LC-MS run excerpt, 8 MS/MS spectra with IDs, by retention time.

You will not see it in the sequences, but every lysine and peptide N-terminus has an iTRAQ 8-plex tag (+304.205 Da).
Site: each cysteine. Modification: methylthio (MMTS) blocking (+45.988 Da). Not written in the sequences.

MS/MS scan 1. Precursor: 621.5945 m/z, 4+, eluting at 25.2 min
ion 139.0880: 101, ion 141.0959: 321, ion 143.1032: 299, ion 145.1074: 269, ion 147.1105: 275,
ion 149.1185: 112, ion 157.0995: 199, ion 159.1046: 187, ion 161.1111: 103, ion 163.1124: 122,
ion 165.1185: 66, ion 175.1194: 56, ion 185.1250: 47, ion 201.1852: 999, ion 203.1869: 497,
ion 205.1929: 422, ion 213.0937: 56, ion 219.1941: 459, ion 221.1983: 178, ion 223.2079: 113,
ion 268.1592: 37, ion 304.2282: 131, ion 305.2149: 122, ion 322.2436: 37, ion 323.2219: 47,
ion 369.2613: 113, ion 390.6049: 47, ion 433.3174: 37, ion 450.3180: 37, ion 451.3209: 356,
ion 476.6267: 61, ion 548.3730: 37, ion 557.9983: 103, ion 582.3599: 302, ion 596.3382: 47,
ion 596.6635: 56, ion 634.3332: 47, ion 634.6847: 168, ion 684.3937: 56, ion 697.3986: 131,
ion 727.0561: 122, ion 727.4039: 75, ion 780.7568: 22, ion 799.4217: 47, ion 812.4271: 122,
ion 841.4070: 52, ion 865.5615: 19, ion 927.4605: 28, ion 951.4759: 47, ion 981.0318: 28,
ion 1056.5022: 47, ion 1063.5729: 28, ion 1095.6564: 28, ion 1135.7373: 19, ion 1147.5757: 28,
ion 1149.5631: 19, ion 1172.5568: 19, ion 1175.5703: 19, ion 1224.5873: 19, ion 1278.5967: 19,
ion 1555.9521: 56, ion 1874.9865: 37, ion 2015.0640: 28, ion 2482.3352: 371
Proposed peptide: KKEEEDDDMK
Probability correct: 99%
Runners-up: none
Molecular formula: C78[13C]28H179N25[15N]4O35S
Theoretical neutral mass: 2482.3660 Da
Explained intensity: 20%
Backbone bonds with an ion: 8 of 9
Observed mass: 2482.349 Da
Stretches of unproven order: none
Fragment annotation:
305.2149: intact tag
369.2613: b1++
390.6049: b2+++
451.3209: y1+
557.9983: b6+++
582.3599: y2+
596.3382: b7+++
634.6847: b8+++
697.3986: y3+
812.4271: y4+
927.4605: y5+
1056.5022: y6+
2015.0640: b9-H2O+

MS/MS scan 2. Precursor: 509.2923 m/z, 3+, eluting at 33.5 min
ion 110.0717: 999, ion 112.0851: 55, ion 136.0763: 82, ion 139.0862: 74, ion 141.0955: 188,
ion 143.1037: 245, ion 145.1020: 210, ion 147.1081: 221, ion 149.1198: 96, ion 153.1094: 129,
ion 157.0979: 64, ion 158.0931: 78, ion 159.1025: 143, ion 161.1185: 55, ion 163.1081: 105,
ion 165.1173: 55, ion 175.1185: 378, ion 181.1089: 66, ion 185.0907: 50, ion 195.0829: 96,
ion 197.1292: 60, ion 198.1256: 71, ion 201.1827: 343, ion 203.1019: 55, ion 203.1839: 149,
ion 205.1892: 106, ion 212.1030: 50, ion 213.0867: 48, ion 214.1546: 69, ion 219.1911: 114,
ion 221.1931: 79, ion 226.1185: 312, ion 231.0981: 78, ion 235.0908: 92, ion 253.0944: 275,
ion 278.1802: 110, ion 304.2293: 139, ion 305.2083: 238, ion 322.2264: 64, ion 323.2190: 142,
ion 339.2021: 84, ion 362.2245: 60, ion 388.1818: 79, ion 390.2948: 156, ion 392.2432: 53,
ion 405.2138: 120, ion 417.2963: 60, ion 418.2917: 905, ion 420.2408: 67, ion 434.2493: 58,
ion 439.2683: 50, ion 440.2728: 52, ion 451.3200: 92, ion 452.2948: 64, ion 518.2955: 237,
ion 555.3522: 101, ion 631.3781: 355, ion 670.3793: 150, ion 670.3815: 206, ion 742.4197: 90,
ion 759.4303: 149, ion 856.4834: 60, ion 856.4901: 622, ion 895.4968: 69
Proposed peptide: IHDPQLLTER
Probability correct: 99%
Runners-up: none
Molecular formula: C60[13C]7H112N19[15N]O20
Theoretical neutral mass: 1524.8567 Da
Explained intensity: 57%
Backbone bonds with an ion: 8 of 9
Observed mass: 1524.855 Da
Stretches of unproven order: T8-E9
Fragment annotation:
110.0717: imm(H)
112.0851: imm(R-NH3)
158.0931: y1-NH3+
175.1185: y1+
185.0907: int DP-CO
203.1019: int TE-CO
213.0867: int DP
226.1185: int PQ
231.0981: int TE
253.0944: int HD
278.1802: b2++
339.2021: int PQL
388.1818: y3-NH3+
390.2948: a1+
405.2138: y3+
418.2917: b1+
420.2408: y7-NH3++
518.2955: y4+
555.3522: b2+
631.3781: y5+
670.3815: b3+
742.4197: y6-NH3+
759.4303: y6+
856.4901: y7+
895.4968: b5+

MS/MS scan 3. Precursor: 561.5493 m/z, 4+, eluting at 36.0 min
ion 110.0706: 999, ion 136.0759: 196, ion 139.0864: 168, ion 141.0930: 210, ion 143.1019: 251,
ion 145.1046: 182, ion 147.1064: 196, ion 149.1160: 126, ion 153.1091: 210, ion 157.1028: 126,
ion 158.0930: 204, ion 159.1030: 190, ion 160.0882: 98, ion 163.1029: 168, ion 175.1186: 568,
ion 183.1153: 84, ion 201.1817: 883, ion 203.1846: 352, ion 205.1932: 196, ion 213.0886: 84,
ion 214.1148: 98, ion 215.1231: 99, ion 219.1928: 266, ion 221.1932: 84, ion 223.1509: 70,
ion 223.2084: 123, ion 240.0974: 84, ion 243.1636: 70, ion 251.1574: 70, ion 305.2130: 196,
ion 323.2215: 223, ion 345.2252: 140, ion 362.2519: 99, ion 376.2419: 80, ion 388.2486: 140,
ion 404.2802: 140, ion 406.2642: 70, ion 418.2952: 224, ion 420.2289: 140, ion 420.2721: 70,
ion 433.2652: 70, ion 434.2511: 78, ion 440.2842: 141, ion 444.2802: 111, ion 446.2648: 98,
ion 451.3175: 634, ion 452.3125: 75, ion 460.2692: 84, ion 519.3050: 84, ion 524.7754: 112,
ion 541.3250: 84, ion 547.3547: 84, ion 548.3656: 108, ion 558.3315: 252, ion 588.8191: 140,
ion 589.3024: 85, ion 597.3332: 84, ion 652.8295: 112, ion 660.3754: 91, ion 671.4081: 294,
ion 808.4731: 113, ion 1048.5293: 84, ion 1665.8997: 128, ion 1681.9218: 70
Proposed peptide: RSELEEQQMHLNVGLR
Probability correct: 99%
Runners-up: none
Molecular formula: C87[13C]7H159N30[15N]O30S
Theoretical neutral mass: 2242.1795 Da
Explained intensity: 29%
Backbone bonds with an ion: 9 of 15
Observed mass: 2242.168 Da
Stretches of unproven order: R1-E5, N12-V13, G14-L15
Fragment annotation:
110.0706: imm(H)
158.0930: y1-NH3+
175.1186: y1+
305.2130: intact tag
345.2252: y3+
460.2692: b5++
524.7754: b6++
558.3315: y5+
588.8191: b7++
652.8295: b8++
671.4081: y6+
808.4731: y7+
1048.5293: b6+

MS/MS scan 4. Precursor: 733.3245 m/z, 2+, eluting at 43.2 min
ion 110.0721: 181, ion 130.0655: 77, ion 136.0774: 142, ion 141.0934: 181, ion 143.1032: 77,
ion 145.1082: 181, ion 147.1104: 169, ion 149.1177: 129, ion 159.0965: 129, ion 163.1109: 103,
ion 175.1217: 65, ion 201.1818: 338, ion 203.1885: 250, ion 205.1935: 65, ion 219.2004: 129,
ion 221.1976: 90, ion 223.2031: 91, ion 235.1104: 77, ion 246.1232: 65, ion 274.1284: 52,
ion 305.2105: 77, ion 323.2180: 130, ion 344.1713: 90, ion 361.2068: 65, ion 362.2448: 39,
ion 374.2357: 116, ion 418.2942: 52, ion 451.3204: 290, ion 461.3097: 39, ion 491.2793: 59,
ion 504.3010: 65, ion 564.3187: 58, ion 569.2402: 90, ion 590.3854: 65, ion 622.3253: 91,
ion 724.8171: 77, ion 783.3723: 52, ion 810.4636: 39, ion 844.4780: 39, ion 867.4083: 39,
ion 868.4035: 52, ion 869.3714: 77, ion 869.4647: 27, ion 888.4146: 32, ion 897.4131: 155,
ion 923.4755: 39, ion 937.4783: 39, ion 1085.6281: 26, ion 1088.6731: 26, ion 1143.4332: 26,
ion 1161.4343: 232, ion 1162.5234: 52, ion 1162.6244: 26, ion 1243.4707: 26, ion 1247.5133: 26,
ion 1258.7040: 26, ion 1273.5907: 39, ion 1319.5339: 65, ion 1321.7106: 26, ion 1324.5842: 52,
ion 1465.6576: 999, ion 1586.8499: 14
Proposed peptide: CDNFTSSWR
Probability correct: 90%
Runners-up: none
Molecular formula: C55[13C]7H92N17[15N]O19S2
Theoretical neutral mass: 1464.6433 Da
Explained intensity: 26%
Backbone bonds with an ion: 3 of 8
Observed mass: 1464.634 Da
Stretches of unproven order: C1-D2, F4-W8
Fragment annotation:
175.1217: y1+
305.2105: intact tag
344.1713: y2-NH3+
569.2402: b2+
724.8171: p-NH3++
783.3723: y6+
897.4131: y7+
1465.6576: p+

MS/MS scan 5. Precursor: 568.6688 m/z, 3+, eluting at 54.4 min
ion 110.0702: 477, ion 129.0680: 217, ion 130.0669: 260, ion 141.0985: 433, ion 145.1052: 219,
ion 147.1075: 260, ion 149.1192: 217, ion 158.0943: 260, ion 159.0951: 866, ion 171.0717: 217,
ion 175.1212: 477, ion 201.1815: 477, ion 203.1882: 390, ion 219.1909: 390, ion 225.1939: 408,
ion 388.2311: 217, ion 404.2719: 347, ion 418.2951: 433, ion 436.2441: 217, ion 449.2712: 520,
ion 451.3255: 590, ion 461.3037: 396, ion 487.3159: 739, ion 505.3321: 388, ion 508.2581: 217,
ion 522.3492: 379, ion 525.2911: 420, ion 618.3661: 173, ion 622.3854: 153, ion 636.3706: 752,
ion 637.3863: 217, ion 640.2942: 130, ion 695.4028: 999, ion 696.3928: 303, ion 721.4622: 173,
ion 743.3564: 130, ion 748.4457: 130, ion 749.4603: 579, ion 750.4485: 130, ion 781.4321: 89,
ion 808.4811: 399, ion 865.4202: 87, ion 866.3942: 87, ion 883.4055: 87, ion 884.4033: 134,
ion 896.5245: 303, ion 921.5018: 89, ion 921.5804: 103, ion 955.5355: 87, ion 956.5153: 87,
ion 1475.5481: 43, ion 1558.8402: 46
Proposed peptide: VTMLFLGLHNVR
Probability correct: 99%
Runners-up: none
Molecular formula: C71[13C]7H130N21[15N]O18S
Theoretical neutral mass: 1702.9859 Da
Explained intensity: 41%
Backbone bonds with an ion: 8 of 11
Observed mass: 1702.985 Da
Stretches of unproven order: V1-T2, G7-L8, N10-V11
Fragment annotation:
110.0702: imm(H)
158.0943: y1-NH3+
175.1212: y1+
388.2311: y3+
487.3159: b2-H2O+
505.3321: b2+
508.2581: y4-NH3+
525.2911: y4+
618.3661: b3-H2O+
636.3706: b3+
695.4028: y6+
721.4622: a4+
749.4603: b4+
808.4811: y7+
896.5245: b5+

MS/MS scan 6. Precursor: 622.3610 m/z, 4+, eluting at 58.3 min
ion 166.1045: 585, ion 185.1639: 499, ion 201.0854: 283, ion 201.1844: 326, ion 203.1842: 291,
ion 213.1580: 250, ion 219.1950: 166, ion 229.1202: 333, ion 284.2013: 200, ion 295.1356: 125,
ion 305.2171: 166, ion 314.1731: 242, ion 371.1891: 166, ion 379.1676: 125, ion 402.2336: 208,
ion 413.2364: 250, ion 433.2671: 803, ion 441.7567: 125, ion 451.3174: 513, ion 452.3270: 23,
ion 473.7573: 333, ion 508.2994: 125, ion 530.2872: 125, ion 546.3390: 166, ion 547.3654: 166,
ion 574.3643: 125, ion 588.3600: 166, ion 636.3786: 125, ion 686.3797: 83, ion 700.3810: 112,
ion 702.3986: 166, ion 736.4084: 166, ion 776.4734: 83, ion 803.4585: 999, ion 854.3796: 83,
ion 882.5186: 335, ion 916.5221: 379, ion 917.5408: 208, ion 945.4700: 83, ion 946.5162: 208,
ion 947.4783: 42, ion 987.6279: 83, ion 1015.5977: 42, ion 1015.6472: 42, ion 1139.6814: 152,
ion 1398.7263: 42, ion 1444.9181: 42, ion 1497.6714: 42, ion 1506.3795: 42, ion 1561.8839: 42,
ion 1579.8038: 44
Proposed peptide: QIQELVEAIVLPM(+15.99)NHK
Probability correct: 90%
Runners-up: none
Molecular formula: C97[13C]14H188N28[15N]2O31S
Theoretical neutral mass: 2485.4188 Da
Explained intensity: 38%
Backbone bonds with an ion: 6 of 15
Observed mass: 2485.415 Da
Stretches of unproven order: I2-E4, L5-V6, E7-A8, I9-L11, P12-H15
Fragment annotation:
314.1731: int EAI
371.1891: int IQE
413.2364: int LVEA
433.2671: b1+
441.7567: y5-CH4SO++
451.3174: y1+
473.7573: y5++
636.3786: y8++
736.4084: y10++
803.4585: b4+
946.5162: y5+
1015.5977: b6+

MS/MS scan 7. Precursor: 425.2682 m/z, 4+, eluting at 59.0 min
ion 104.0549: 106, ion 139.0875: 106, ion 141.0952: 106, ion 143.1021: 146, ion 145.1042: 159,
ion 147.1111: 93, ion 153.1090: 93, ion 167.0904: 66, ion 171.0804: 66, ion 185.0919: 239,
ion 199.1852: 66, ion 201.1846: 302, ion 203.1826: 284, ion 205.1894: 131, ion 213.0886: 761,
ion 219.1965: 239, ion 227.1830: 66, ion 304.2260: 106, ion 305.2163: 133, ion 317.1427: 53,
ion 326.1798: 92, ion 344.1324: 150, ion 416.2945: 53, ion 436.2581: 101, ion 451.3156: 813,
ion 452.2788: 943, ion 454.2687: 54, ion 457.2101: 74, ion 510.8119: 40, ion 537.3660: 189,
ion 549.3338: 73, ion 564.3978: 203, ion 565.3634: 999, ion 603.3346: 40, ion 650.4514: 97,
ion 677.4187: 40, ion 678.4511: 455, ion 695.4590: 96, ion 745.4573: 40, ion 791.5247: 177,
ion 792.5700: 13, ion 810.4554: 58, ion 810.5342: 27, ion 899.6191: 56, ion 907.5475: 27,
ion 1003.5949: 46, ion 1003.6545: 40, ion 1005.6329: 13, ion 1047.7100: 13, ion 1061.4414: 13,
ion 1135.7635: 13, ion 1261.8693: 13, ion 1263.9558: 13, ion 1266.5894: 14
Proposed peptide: FLILPDMLK
Probability correct: 99%
Runners-up: none
Molecular formula: C67[13C]14H136N16[15N]2O18S
Theoretical neutral mass: 1697.0411 Da
Explained intensity: 51%
Backbone bonds with an ion: 8 of 8
Observed mass: 1697.044 Da
Stretches of unproven order: none
Fragment annotation:
104.0549: imm(M)
451.3156: y1+
452.2788: b1+
454.2687: y5++
457.2101: int LPDM
510.8119: y6++
537.3660: a2+
564.3978: y2+
565.3634: b2+
650.4514: a3+
678.4511: b3+
791.5247: b4+
810.4554: y4+
1003.5949: b6+

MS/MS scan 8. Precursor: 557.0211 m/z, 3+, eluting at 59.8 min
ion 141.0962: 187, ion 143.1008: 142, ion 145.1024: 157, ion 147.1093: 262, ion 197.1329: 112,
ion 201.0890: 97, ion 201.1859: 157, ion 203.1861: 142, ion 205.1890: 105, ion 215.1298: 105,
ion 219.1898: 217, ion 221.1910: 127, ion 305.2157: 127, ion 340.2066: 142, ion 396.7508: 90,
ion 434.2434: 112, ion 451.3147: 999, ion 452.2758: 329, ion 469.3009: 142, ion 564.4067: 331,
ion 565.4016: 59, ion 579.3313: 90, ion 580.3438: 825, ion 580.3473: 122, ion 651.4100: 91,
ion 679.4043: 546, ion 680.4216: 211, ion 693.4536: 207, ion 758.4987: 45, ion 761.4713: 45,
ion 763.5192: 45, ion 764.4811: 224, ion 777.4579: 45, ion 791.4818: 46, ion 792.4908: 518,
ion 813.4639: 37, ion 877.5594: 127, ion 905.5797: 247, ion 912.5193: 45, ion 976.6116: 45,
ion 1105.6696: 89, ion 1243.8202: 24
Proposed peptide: FQVLLAELK
Probability correct: 99%
Runners-up: none
Molecular formula: C65[13C]14H133N17[15N]2O19
Theoretical neutral mass: 1668.0436 Da
Explained intensity: 59%
Backbone bonds with an ion: 8 of 8
Observed mass: 1668.041 Da
Stretches of unproven order: none
Fragment annotation:
451.3147: y1+
452.2758: b1+
564.4067: y2+
580.3438: b2+
651.4100: a3+
679.4043: b3+
693.4536: y3+
764.4811: y4+
792.4908: b4+
877.5594: y5+
905.5797: b5+
976.6116: b6+
1105.6696: b7+

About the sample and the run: Derived from Homo sapiens. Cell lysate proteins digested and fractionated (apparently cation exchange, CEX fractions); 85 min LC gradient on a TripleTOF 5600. The digesting enzyme was trypsin. MS used: TripleTOF 5600.